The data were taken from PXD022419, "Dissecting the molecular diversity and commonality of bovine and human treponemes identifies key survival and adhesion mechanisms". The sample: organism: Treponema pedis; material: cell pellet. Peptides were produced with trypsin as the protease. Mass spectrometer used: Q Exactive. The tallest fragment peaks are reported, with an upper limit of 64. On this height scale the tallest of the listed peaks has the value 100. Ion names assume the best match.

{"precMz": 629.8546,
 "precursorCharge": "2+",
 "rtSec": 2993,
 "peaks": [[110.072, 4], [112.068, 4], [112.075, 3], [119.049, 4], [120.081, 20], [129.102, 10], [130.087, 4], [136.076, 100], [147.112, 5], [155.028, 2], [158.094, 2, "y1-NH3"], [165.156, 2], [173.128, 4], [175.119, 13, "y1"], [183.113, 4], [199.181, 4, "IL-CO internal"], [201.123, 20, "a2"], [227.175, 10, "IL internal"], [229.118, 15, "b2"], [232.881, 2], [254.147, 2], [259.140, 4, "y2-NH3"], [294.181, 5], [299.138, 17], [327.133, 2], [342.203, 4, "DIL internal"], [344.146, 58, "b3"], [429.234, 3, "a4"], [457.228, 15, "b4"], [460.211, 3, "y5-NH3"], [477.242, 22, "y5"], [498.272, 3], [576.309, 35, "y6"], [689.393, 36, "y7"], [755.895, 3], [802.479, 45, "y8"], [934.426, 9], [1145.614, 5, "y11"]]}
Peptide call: IDDILLVGGSTR, 0.99
Chemical formula: C54H95N15O19; Precursor error: +1.4 ppm; From protein: Chaperone protein DnaK (dnaK, S6A8V5); Observed mass: 1257.695 Da; Order not fixed by the main ion series: G8-T11